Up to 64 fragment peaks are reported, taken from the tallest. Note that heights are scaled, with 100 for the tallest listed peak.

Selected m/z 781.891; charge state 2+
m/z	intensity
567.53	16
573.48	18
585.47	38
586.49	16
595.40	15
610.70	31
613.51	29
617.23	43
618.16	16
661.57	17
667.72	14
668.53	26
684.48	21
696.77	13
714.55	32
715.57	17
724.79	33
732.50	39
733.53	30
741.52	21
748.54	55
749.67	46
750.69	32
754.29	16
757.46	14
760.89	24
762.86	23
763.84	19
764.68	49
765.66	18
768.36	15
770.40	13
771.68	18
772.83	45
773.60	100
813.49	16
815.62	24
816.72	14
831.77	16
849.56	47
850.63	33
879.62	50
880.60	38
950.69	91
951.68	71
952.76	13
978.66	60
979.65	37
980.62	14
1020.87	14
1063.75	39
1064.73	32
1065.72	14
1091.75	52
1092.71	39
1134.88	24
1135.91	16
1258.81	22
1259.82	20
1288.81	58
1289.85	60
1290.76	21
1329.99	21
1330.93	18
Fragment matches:
b5-H2O: 567.53
b5: 585.47
b5 M+1: 586.49
y10(2+): 610.70
b6: 714.55
b6 M+1: 715.57
y12(2+): 724.79
y6: 748.54
precursor-H2O(2+): 772.83
b7: 815.62
b7 M+1: 816.72
y7: 849.56
y7 M+1: 850.63
y8: 978.66
y8 M+1: 979.65
y9: 1091.75
y9 M+1: 1092.71
b11: 1288.81
Proposed peptide: DLDKLETPNFDQK [very high, 99%]
Chemical formula: C68H107N17O25
Theoretical neutral mass: 1561.7624 Da
Intensity explained: 33%
Neutral mass: 1561.767 Da
Residues the ladder does not order: L2-D3, P8-D11, Q12-K13

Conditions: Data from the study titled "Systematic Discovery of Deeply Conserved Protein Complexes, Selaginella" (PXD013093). The sample analysed here came from Selaginella moellendorffii. Recorded for this sample: run type: fraction series; material: green tissue; extract: native protein extract, size exclusion chromatography; fraction: SEC fraction 12. Enzyme: trypsin. Instrument used: Orbitrap Fusion Lumos. Fragment tolerance: 0.5 m/z.